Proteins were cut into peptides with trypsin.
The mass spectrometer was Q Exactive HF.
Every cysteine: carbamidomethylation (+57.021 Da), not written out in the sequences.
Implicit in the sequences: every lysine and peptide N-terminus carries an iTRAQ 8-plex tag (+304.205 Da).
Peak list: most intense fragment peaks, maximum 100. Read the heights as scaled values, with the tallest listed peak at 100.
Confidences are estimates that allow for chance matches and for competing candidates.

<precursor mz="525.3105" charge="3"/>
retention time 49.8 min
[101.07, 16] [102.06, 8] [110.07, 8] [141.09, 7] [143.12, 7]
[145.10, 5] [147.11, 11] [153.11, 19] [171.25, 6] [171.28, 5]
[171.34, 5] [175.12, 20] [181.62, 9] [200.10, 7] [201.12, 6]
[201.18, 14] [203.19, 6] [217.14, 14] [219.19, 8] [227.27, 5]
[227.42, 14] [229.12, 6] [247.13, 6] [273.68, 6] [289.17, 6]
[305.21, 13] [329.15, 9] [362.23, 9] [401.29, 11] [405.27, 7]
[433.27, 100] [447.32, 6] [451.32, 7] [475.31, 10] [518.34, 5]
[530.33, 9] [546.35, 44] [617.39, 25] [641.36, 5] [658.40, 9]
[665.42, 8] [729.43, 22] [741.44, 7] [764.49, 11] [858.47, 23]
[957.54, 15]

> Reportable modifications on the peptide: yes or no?
Nope.

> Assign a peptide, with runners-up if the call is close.
* QIAVEAQEILR (prob. 99%)

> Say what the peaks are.
175.12	y1
401.29	y3
530.33	y4
658.40	y5
729.43	y6
858.47	y7
957.54	y8
433.27	b1
546.35	b2
617.39	b3
641.36	y5-NH3
405.27	a1
200.10	AQ internal
201.12	VE-CO internal
229.12	VE internal
329.15	EAQ internal
101.07	imm(Q)
102.06	imm(E)

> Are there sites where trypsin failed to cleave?
Missed sites: 0.